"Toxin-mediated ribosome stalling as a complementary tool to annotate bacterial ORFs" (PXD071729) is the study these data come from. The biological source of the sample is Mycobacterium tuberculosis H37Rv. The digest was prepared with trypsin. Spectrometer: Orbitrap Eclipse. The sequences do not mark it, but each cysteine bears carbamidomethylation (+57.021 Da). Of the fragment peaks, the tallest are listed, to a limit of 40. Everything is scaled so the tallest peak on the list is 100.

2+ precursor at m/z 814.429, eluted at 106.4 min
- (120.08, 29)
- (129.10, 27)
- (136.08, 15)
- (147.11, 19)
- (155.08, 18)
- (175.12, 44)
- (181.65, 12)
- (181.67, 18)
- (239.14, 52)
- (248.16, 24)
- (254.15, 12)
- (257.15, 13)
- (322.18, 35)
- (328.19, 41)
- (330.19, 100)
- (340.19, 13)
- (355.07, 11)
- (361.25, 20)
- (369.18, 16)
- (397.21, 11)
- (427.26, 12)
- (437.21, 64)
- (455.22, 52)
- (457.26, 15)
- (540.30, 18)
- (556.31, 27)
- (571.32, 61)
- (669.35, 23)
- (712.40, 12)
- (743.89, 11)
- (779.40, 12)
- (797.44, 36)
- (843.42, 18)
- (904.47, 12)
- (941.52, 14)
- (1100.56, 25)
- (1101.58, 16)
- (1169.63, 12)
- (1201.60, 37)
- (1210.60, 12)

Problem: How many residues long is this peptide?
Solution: Number of residues: 15.

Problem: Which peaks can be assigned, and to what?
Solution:
175.12	y(1)+ +R
556.31	y(4)+ +HLM
843.42	y(7)+ +ATD
1100.56	y(10)+ +GSI
1201.60	y(11)+ +T
257.15	b(2)+ +(+42.01)-TI
328.19	b(3)+ +A
427.26	b(4)+ +V
239.14	b(2)-H2O+

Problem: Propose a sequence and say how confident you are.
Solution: (+42.01)-TIAVTGSIATDHLMR
How sure: almost certain, 99%

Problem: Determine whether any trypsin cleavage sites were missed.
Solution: None were missed.

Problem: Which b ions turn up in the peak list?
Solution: b2, b3 and b4.

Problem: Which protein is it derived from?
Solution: Adenosine kinase (adoK, P9WID5), residues 2 to 16.